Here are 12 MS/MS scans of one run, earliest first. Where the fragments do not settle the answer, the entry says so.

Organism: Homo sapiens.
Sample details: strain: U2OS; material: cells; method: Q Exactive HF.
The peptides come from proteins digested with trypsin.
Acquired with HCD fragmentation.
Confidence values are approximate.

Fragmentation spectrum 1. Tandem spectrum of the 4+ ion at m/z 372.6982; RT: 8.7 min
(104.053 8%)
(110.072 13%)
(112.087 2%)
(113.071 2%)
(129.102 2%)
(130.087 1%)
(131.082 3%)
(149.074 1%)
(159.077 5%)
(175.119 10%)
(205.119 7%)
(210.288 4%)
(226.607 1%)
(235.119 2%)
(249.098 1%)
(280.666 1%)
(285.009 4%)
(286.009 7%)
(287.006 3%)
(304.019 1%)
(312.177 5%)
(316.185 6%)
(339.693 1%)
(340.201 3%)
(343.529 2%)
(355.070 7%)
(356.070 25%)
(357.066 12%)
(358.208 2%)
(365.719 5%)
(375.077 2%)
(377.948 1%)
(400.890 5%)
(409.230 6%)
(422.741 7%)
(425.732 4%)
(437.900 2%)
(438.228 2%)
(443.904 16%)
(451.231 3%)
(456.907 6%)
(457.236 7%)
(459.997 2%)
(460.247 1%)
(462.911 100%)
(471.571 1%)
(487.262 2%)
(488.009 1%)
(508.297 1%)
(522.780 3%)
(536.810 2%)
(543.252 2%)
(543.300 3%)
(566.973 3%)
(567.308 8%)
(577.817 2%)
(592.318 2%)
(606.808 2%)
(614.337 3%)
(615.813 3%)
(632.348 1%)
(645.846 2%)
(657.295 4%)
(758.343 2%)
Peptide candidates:
1) TGERAENVATQRR [99%]
Modifications: none; Chemical formula: C58H102N24O22; Calculated mass: 1486.7601 Da; Protein match: Zinc finger protein 106 (ZNF106, Q9H2Y7); Protein's organism: Homo sapiens
Assigned peaks: 112.087 = immonium R-NH3; 131.082 = a2+; 159.077 = b2+; 175.119 = y1+; 280.666 = y4++; 316.185 = y5++; 365.719 = y6++; 400.890 = y10+++; 422.741 = y7++; 443.904 = y11+++; 462.911 = y12+++; 487.262 = y8++; 522.780 = y9++; 543.300 = y4-NH3+; 592.318 = y10-NH3++; 614.337 = y5-NH3+; 758.343 = b7+

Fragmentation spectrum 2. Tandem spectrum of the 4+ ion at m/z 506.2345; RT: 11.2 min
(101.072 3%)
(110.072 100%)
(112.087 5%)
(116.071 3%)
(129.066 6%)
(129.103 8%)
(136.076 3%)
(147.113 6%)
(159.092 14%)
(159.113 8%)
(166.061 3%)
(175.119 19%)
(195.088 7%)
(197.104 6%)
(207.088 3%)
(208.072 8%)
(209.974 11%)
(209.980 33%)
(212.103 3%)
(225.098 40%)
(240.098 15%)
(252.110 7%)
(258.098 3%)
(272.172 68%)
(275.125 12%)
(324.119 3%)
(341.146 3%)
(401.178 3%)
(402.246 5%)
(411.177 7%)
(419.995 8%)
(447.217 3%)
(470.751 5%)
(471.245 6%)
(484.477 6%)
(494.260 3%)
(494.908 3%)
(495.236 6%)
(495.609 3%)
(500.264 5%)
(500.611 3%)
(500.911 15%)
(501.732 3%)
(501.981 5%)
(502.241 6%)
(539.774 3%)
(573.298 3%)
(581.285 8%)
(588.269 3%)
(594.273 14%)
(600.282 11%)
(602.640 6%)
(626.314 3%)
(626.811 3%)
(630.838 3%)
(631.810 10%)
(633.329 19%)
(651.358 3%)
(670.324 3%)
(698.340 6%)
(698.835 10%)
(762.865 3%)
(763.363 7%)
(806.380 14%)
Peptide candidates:
1) SHWSQGSSSHASRPQ(deam)EPR [95%]
Modifications: deamidation on Q15; Chemical formula: C83H124N30O30; Calculated mass: 2020.9100 Da; Protein match: E3 ubiquitin-protein ligase Arkadia (RNF111, Q6ZNA4); Protein's organism: Homo sapiens
Assigned peaks: 101.072 = immonium Q; 110.072 = immonium H; 112.087 = immonium R-NH3; 159.092 = immonium W; 175.119 = y1+; 197.104 = a2+; 207.088 = b2-H2O+; 225.098 = b2+; 272.172 = y2+; 411.177 = b3+; 447.217 = y12+++; 471.245 = y8++; 484.477 = y17++++; 501.732 = parent-H2O++++; 501.981 = parent-NH3++++; 539.774 = y9++; 626.811 = y11++; 670.324 = y12++; 698.835 = y13++; 762.865 = y14++; 806.380 = y15++

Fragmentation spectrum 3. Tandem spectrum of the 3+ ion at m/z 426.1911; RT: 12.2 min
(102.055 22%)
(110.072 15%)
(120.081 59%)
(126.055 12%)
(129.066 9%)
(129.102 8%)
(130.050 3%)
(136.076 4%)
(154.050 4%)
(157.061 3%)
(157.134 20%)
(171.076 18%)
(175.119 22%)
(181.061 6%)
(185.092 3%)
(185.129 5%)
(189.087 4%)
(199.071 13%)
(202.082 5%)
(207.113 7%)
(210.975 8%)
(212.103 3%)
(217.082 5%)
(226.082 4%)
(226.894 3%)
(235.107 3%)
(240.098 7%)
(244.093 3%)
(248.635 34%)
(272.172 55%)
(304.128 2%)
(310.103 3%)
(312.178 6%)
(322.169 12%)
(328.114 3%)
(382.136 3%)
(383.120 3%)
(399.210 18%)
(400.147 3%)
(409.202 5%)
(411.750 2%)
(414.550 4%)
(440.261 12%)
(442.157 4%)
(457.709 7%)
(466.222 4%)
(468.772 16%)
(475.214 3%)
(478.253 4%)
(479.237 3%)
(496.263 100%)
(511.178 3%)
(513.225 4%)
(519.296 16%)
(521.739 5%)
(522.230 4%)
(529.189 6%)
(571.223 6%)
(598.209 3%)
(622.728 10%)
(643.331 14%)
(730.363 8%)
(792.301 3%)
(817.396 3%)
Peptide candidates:
1) ESENSSFPSHR [99%]
Modifications: none; Chemical formula: C52H77N17O21; Calculated mass: 1275.5480 Da; Protein match: AT-rich interactive domain-containing protein 5B (ARID5B, Q14865); Protein's organism: Homo sapiens
Assigned peaks: 102.055 = a1+; 110.072 = immonium H; 120.081 = immonium F; 175.119 = y1+; 185.092 = internal PS; 189.087 = a2+; 199.071 = b2-H2O+; 202.082 = internal NS; 207.113 = internal SF-CO; 217.082 = b2+; 226.082 = internal EN-H2O; 235.107 = internal SF; 244.093 = internal EN; 248.635 = y4++; 312.178 = y2+; 322.169 = y5++; 328.114 = b3-H2O+; 399.210 = y3+; 409.202 = y7++; 442.157 = b4-H2O+; 457.709 = y8-NH3++; 466.222 = y8++; 478.253 = y4-H2O+; 479.237 = y4-NH3+; 496.263 = y4+; 521.739 = y9-H2O++; 522.230 = y9-NH3++; 529.189 = b5-H2O+; 643.331 = y5+; 730.363 = y6+; 817.396 = y7+

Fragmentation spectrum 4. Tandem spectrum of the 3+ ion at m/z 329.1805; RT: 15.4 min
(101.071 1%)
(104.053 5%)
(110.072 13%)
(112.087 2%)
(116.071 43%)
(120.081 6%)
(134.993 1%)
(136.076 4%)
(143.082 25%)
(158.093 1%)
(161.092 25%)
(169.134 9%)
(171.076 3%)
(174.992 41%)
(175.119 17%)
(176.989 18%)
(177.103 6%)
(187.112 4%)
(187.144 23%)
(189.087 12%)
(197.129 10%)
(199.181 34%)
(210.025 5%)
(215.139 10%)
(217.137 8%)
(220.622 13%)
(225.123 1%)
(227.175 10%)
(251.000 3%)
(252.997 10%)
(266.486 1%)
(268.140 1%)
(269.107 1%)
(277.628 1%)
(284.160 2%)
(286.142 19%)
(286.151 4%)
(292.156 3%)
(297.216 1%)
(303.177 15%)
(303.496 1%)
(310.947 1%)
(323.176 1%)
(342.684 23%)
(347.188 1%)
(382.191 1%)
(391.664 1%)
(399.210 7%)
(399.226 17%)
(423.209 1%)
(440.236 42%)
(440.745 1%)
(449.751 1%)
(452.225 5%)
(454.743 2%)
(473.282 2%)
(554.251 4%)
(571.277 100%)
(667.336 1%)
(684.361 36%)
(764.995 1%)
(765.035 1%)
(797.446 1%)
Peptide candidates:
1) STLIMHQR [99%]
Modifications: none; Chemical formula: C41H72N14O12S; Calculated mass: 984.5175 Da; Protein match: Zinc finger protein 484 (ZNF484, Q5JVG2); Protein's organism: Homo sapiens
Assigned peaks: 101.071 = immonium Q; 104.053 = immonium M; 110.072 = immonium H; 112.087 = immonium R-NH3; 158.093 = y1-NH3+; 161.092 = a2+; 171.076 = b2-H2O+; 175.119 = y1+; 187.144 = internal TL-CO; 189.087 = b2+; 197.129 = internal TL-H2O; 199.181 = internal LI-CO; 215.139 = internal TL; 220.622 = y3++; 227.175 = internal LI; 266.486 = y6+++; 269.107 = internal MH; 277.628 = y4-NH3++; 284.160 = b3-H2O+; 286.142 = y4++; 286.151 = y2-NH3+; 303.177 = y2+; 323.176 = parent-H2O+++; 342.684 = y5++; 382.191 = internal IMH; 399.226 = y6++; 423.209 = y3-NH3+; 440.236 = y3+; 440.745 = y7-H2O++; 449.751 = y7++; 554.251 = y4-NH3+; 571.277 = y4+; 667.336 = y5-NH3+; 684.361 = y5+; 797.446 = y6+

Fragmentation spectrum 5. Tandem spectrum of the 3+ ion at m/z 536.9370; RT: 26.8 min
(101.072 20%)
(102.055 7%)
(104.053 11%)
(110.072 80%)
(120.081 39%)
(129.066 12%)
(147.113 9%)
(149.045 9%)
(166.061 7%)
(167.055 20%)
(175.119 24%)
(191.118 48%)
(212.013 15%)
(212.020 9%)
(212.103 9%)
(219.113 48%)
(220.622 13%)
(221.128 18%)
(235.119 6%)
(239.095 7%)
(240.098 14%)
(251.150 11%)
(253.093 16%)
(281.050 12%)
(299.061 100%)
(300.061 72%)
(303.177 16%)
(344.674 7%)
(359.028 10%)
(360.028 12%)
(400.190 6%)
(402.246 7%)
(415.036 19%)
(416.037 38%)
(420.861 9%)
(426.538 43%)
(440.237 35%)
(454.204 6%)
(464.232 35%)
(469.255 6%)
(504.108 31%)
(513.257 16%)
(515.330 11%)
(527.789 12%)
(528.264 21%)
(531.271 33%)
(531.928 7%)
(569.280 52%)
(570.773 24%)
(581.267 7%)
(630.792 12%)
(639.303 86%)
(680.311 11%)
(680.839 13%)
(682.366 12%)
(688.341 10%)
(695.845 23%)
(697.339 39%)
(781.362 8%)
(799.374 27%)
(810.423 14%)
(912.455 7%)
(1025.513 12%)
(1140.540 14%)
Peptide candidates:
1) AFIHDSQLQEHQR [99%]
Modifications: none; Chemical formula: C69H105N23O22; Calculated mass: 1607.7805 Da
Assigned peaks: 101.072 = immonium Q; 102.055 = immonium E; 110.072 = immonium H; 120.081 = immonium F; 175.119 = y1+; 191.118 = a2+; 219.113 = b2+; 220.622 = y3++; 251.150 = internal IH; 253.093 = internal HD; 303.177 = y2+; 400.190 = b7++; 426.538 = y10+++; 440.237 = y3+; 464.232 = y11+++; 469.255 = b4+; 513.257 = y8++; 569.280 = y4+; 570.773 = y9++; 630.792 = y10-NH3++; 639.303 = y10++; 680.311 = y5-NH3+; 695.845 = y11++; 697.339 = y5+; 781.362 = b7-H2O+; 799.374 = b7+; 810.423 = y6+; 912.455 = b8+; 1025.513 = y8+; 1140.540 = y9+

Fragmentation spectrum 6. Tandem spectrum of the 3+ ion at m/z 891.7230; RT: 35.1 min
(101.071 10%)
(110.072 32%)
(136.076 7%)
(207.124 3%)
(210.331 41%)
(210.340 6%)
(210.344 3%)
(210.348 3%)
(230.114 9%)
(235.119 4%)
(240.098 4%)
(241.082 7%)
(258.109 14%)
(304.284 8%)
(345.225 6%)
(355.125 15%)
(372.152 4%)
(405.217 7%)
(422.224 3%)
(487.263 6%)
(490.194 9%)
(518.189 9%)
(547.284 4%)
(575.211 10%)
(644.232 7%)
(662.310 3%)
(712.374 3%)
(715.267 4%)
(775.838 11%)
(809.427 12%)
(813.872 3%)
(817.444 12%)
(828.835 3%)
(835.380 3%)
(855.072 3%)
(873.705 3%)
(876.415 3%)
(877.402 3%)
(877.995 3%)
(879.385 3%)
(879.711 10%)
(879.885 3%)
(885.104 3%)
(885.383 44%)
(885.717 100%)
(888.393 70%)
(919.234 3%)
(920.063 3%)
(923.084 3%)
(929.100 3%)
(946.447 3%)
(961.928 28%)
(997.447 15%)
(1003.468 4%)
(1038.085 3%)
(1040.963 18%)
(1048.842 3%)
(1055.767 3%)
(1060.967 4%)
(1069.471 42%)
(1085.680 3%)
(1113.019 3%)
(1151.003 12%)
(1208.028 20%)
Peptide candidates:
1) QENYGSAFPQGGENRNENEESTSK picked at isotope +1 [90%]
Modifications: none; Chemical formula: C108H162N34O46; Calculated mass: 2671.1382 Da; Protein match: Zinc finger protein with KRAB and SCAN domains 1 (ZKSCAN1, P17029); Protein's organism: Homo sapiens
Assigned peaks: 101.071 = a1+; 136.076 = immonium Y; 230.114 = a2+; 240.098 = b2-H2O+; 241.082 = b2-NH3+; 258.109 = b2+; 355.125 = b3-NH3+; 372.152 = b3+; 422.224 = y4+; 518.189 = b4-NH3+; 575.211 = b5-NH3+; 775.838 = y14++; 879.385 = y16-H2O++; 879.885 = y16-NH3++; 885.383 = parent-H2O+++; 885.717 = parent-NH3+++; 888.393 = y16++; 961.928 = y17++; 997.447 = y18++; 1040.963 = y19++; 1060.967 = y20-NH3++; 1069.471 = y20++; 1151.003 = y21++; 1208.028 = y22++

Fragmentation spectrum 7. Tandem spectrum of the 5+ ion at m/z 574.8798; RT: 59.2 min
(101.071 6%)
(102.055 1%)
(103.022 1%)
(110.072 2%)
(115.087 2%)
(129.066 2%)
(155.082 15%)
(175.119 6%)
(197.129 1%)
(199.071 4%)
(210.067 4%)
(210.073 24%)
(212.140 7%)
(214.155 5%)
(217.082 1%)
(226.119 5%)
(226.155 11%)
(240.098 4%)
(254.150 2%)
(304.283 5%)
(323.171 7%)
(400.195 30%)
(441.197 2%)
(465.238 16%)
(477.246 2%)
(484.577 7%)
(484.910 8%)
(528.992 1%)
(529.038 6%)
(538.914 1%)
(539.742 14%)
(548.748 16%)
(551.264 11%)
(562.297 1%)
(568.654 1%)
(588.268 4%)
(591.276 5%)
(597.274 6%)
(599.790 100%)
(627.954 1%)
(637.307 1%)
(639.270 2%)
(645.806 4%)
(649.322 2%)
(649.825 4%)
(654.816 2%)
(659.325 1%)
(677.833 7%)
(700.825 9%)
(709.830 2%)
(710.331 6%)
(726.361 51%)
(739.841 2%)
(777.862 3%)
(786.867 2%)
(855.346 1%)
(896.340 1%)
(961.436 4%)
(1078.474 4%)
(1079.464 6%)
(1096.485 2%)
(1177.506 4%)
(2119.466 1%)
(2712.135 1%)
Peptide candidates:
1) QLSEPC(cam)HPFPPQPGVPGDNRPSYHR picked at isotope +1 [90%]
Modifications: carbamidomethylation on C6; Chemical formula: C126H185N39O37S; Calculated mass: 2868.3514 Da; Protein match: ETS translocation variant 5 (ETV5, P41161); Protein's organism: Homo sapiens
Assigned peaks: 101.071 = a1+; 102.055 = immonium E; 110.072 = immonium H; 155.082 = internal PG; 175.119 = y1+; 197.129 = internal VP; 199.071 = internal SE-H2O; 214.155 = a2+; 217.082 = internal SE; 226.119 = internal PQ; 254.150 = internal PGV; 323.171 = internal PPQ; 400.195 = y10+++; 441.197 = b4-NH3+; 465.238 = y7++; 477.246 = internal PPQPG; 484.577 = y13+++; 484.910 = y13+++ iso1; 539.742 = b9-H2O++; 548.748 = b9++; 551.264 = y9++; 588.268 = b10-H2O++; 591.276 = y10-NH3++; 597.274 = b10++; 599.790 = y10++; 637.307 = internal PGDNRP; 639.270 = internal PC(cam)HPF; 645.806 = b11++; 649.322 = y11++; 649.825 = y11++ iso1; 659.325 = y5+; 677.833 = y12++; 700.825 = b12-H2O++; 709.830 = b12++; 710.331 = b12++ iso1; 726.361 = y13++; 777.862 = b14-H2O++; 786.867 = b14++; 1078.474 = b9-H2O+; 1079.464 = b9-NH3+; 1096.485 = b9+

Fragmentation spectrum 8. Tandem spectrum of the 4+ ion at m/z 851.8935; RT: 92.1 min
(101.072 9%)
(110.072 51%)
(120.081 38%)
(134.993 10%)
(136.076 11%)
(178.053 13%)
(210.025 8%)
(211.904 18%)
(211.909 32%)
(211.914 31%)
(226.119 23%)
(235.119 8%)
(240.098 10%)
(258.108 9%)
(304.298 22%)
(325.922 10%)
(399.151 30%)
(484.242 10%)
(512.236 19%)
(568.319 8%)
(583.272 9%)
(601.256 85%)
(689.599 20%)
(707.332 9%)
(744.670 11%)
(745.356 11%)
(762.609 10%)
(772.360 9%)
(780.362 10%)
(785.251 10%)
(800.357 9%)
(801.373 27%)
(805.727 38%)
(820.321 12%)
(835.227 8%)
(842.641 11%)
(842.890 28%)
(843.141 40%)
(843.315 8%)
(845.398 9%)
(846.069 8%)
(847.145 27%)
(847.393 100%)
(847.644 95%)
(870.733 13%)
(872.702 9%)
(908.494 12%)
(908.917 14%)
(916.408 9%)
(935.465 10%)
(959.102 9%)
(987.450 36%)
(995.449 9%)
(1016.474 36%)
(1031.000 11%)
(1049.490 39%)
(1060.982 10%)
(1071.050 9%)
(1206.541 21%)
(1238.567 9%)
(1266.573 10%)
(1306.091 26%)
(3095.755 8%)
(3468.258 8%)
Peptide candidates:
1) QETGIAGHPTYQFSANTGPAHYMTEGHLTMR picked at isotope +1 [50%]
2) QETGIAGHPTYQ(deam)FSANTGPAHYMTEGHLTMR [35%]
Protein match: Dual specificity tyrosine-phosphorylation-regulated kinase 1A (DYRK1A, Q13627); Protein's organism: Homo sapiens
Assigned peaks (top candidate): 101.072 = a1+; 110.072 = immonium H; 120.081 = immonium F; 136.076 = immonium Y; 226.119 = internal GPA; 235.119 = internal HP; 240.098 = b2-H2O+; 258.108 = b2+; 399.151 = b4-NH3+; 512.236 = b5-NH3+; 583.272 = b6-NH3+; 772.360 = y13++; 842.890 = b16-H2O++; 847.145 = parent-H2O++++; 847.393 = parent-NH3++++; 847.644 = parent-NH3++++ iso1; 870.733 = y23+++; 916.408 = b26+++; 959.102 = y26+++; 987.450 = y18++; 1049.490 = y29+++; 1060.982 = y19++; 1206.541 = y21++; 1238.567 = y10+; 1266.573 = b12-NH3+

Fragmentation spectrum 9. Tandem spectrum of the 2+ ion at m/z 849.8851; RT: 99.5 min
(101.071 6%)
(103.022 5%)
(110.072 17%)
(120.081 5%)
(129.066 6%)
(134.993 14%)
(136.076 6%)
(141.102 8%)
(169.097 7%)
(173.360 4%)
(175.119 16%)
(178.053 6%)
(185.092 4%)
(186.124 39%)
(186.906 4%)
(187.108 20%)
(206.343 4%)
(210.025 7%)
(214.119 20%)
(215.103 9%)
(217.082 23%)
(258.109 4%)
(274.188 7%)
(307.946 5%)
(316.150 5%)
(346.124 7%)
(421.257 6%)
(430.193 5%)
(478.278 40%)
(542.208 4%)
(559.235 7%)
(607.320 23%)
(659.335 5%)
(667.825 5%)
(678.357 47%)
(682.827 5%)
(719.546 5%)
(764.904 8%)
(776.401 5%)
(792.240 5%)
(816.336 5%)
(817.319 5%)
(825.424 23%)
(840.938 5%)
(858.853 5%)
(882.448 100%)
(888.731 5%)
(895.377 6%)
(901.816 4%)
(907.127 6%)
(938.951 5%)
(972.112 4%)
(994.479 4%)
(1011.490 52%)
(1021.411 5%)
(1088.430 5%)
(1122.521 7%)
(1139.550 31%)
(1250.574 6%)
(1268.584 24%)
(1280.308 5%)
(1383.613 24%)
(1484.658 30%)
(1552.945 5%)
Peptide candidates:
1) N(deam)VTDEQEGFAEGFVR [70%]
2) NVTDEQEGFAEGFVR picked at isotope +1 [25%]
Either deamidation, or the instrument picked a heavier isotope.
Protein match: Transcription factor Jun (JUN, P05412); Protein's organism: Homo sapiens
Assigned peaks (top candidate): 101.071 = immonium Q; 120.081 = immonium F; 175.119 = y1+; 187.108 = a2+; 215.103 = b2+; 217.082 = internal TD; 258.109 = internal EQ; 274.188 = y2+; 316.150 = b3+; 346.124 = internal TDE; 421.257 = y3+; 478.278 = y4+; 542.208 = b5-H2O+; 607.320 = y5+; 678.357 = y6+; 817.319 = b7+; 825.424 = y7+; 882.448 = y8+; 1011.490 = y9+; 1021.411 = b9+; 1122.521 = y10-NH3+; 1139.550 = y10+; 1250.574 = y11-H2O+; 1268.584 = y11+; 1383.613 = y12+; 1484.658 = y13+

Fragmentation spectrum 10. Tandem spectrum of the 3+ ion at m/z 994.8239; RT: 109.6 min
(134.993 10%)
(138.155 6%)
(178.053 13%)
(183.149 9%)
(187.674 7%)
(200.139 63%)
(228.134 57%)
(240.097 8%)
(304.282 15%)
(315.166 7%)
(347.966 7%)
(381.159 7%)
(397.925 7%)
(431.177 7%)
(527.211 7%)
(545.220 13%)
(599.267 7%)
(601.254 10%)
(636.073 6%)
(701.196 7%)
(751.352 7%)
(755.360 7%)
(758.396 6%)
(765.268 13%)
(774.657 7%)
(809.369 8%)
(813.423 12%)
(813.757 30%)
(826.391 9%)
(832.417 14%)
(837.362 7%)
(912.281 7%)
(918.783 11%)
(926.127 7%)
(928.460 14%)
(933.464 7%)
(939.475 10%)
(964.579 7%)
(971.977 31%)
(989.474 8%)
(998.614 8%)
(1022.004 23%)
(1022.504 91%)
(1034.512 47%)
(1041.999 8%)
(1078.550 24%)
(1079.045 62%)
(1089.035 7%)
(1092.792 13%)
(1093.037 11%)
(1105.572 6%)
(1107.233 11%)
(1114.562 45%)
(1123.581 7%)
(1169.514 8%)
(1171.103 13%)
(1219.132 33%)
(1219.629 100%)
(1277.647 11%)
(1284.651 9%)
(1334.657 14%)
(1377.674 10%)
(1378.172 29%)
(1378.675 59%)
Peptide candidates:
1) NLSDDPLALTSNSN(deam)LAAHITTPTSSSTPR [60%]
2) NLSDDPLALTSN(deam)SNLAAHITTPTSSSTPR [30%]
Localization is not certain.
Protein match: Zinc finger protein ZXDC (ZXDC, Q2QGD7); Protein's organism: Homo sapiens
Assigned peaks (top candidate): 200.139 = a2+; 228.134 = b2+; 315.166 = b3+; 431.177 = internal LSDD; 527.211 = b5-H2O+; 545.220 = b5+; 755.360 = b7+; 809.369 = b8-NH3+; 826.391 = b8+; 832.417 = y8+; 928.460 = y18++; 933.464 = y9+; 939.475 = b9+; 971.977 = y19++; 1022.504 = y20++; 1034.512 = y10+; 1079.045 = y21++; 1114.562 = y22++; 1171.103 = y23++; 1219.629 = y24++; 1284.651 = y12+; 1334.657 = y26++; 1378.172 = y27++; 1378.675 = y27++ iso1

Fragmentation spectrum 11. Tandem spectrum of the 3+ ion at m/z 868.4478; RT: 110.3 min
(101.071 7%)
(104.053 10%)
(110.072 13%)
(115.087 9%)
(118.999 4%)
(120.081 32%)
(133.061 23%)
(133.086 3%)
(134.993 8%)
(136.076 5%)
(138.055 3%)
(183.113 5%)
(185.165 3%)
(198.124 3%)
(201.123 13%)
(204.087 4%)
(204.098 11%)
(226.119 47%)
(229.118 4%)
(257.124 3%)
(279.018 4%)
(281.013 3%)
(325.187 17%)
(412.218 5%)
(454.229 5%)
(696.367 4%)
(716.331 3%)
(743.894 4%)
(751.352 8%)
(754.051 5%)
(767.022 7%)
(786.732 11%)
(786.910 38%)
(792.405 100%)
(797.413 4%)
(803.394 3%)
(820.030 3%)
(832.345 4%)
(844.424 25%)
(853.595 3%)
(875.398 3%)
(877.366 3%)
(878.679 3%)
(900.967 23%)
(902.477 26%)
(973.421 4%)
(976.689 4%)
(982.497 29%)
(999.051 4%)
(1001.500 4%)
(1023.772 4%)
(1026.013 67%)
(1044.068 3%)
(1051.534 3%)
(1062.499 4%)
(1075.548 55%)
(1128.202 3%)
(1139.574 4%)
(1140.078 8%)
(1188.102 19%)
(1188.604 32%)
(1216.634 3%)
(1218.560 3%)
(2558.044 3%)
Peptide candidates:
1) EVPQVSYLDSPSLQPFQVEERR [90%]
Modifications: none; Chemical formula: C115H179N31O38; Calculated mass: 2602.3027 Da; Protein match: Zinc finger protein 496 (ZNF496, Q96IT1); Protein's organism: Homo sapiens
Assigned peaks: 101.071 = immonium Q; 120.081 = immonium F; 136.076 = immonium Y; 198.124 = internal PQ-CO; 201.123 = a2+; 226.119 = internal PQ; 229.118 = b2+; 325.187 = internal VPQ; 412.218 = internal PQVS; 454.229 = b4+; 786.910 = y13++; 792.405 = y20+++; 803.394 = b7+; 844.424 = y14++; 900.967 = y15++; 982.497 = y16++; 1026.013 = y17++; 1075.548 = y18++; 1139.574 = y19++; 1140.078 = y19++ iso1; 1188.102 = y20++; 1188.604 = y9+

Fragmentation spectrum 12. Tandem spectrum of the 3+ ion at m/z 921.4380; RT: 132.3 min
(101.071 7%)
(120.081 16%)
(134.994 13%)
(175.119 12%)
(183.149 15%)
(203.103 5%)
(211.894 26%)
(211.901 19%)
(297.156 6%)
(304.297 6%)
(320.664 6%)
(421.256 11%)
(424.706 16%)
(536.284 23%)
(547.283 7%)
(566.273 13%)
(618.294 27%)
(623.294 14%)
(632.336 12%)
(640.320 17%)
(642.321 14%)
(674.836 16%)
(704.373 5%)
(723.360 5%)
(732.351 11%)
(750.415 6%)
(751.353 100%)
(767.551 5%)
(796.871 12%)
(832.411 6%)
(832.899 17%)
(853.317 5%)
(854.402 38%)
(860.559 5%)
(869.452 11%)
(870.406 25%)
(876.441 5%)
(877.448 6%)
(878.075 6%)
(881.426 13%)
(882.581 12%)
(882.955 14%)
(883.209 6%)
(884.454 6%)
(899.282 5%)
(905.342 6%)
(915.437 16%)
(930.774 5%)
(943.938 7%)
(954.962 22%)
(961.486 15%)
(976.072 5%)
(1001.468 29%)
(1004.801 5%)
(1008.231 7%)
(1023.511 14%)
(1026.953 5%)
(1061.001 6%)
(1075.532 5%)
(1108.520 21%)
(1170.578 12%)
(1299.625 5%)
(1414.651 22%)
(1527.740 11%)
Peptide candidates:
1) RENELPDFPHIDEFFTLN(deam)STPSR [99%]
Modifications: deamidation on N18; Chemical formula: C123H180N32O41; Calculated mass: 2761.2984 Da; Protein match: Myb/SANT-like DNA-binding domain-containing protein 4 (MSANTD4, Q8NCY6); Protein's organism: Homo sapiens
Assigned peaks: 120.081 = immonium F; 175.119 = y1+; 547.283 = y5+; 618.294 = b10++; 642.321 = b5+; 674.836 = b11++; 732.351 = b12++; 796.871 = b13++; 832.899 = y14++; 854.402 = b7+; 870.406 = b14++; 876.441 = y8+; 881.426 = y15++; 915.437 = parent-H2O+++; 943.938 = b15++; 954.962 = y16++; 1001.468 = b8+; 1023.511 = y9+; 1061.001 = y18++; 1108.520 = b18++; 1170.578 = y10+; 1299.625 = y11+; 1414.651 = y12+; 1527.740 = y13+